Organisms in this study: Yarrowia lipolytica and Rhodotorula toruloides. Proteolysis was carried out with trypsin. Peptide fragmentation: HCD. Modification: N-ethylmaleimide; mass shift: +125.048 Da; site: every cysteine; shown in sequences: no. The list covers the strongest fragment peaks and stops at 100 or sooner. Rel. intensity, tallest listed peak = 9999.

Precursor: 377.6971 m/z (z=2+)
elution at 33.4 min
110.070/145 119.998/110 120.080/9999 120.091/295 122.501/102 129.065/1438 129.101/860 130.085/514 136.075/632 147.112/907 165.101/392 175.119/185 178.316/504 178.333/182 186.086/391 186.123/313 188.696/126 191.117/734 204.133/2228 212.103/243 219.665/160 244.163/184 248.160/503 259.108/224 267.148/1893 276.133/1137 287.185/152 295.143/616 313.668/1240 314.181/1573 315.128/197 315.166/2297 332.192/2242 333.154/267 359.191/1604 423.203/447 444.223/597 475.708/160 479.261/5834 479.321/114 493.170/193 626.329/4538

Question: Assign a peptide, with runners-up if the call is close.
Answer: {"GAFFQGK": "near certain"}

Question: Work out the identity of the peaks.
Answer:
120.080  F immonium
129.065  b2
129.101  y1-H2O
130.085  y1-NH3
147.112  y1
186.086  internal QG
186.123  y2-H2O
204.133  y2
267.148  internal FF-CO
276.133  b3
295.143  internal FF
313.668  y5(2+)
314.181  y3-H2O
315.166  y3-NH3
332.192  y3
333.154  internal FQG
423.203  b4
479.261  y4
626.329  y5

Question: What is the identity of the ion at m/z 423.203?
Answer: Peak m/z 423.203 -> b4: the first 4 residues (GAFF), charge 1+.

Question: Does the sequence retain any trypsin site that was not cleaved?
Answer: The peptide contains none.

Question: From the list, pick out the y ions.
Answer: y1, y2, y3, y4 and y5.